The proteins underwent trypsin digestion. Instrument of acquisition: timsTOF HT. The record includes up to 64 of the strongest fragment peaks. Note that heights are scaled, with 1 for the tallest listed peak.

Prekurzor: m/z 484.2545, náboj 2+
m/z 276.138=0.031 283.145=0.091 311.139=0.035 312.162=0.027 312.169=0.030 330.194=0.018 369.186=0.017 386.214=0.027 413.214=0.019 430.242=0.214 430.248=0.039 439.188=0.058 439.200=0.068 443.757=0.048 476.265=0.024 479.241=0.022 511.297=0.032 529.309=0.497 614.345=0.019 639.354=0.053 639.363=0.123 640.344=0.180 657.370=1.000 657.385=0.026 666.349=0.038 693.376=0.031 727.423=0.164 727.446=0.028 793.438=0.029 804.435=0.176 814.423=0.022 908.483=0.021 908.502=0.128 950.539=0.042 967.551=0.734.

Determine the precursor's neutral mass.
First m/z − 1.00728, then × 2: 966.494 Da.

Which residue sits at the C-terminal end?
R (arginine).

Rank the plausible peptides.
YFQVTPGR [0.99]

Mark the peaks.
a2	283.15
b2	311.14
y3-NH3	312.17
y4-NH3	413.21
y4	430.24
b3	439.20
y5-H2O	511.30
y5	529.31
y6-H2O	639.35
y6-NH3	640.34
y6	657.37
y7	804.44